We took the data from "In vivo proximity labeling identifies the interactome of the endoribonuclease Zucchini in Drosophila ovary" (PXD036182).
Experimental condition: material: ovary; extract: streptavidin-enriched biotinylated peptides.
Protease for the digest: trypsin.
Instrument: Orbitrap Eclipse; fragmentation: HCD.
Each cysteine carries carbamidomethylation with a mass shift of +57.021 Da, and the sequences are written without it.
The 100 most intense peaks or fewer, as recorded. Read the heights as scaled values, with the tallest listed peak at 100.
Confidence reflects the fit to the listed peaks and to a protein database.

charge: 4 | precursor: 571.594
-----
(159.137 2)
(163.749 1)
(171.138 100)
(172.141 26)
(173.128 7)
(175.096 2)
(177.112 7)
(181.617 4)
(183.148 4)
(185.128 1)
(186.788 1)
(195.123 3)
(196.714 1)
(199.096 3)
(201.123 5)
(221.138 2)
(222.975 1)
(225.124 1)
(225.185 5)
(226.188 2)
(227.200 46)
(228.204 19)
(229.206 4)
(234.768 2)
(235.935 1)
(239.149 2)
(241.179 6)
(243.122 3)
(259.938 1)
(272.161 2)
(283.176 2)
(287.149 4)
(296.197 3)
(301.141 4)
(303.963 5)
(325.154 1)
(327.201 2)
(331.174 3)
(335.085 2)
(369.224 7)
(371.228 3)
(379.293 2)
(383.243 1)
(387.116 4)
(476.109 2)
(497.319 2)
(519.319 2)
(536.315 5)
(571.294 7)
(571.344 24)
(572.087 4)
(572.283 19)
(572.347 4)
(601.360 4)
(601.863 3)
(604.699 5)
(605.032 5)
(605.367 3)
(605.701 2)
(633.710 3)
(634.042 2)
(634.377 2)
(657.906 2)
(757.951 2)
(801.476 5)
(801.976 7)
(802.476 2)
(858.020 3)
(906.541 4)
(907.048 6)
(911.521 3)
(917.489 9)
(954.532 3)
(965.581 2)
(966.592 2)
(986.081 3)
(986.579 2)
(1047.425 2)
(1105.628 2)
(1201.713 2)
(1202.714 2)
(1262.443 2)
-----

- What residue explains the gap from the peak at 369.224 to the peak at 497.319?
  The spacing comes out at 128.095. That corresponds to lysine (K), residue mass 128.095.

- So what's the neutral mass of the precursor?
  Subtract 1.00728 from the m/z and multiply the result by 4: 2282.347 Da.

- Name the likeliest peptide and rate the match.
  LSIASPLSSLIHVLQNLKPPR
Confidence: 0.99

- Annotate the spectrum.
  a2 173.128
b2 201.123
b3-H2O 296.197
y3 369.224
y4 497.319
y10^2+ 601.360
y10^2+ 13C 601.863
y16^3+ 604.699
y16^3+ 13C 605.032
y16^3+ 13C2 605.367
y16^3+ 13C3 605.701
y17^3+ 633.710
y17^3+ 13C 634.042
y17^3+ 13C2 634.377
y11^2+ 657.906
y14^2+ 801.476
y14^2+ 13C 801.976
y14^2+ 13C2 802.476
y15^2+ 858.020
y16^2+ 906.541
y16^2+ 13C 907.048
y8 965.581
y8 13C 966.592
y10 1201.713
y10 13C 1202.714

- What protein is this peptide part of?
  Stretchin-Mlck, isoform U (Strn-Mlck, A0A0B4KG35), residues 1675 to 1695.

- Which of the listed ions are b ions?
  b2.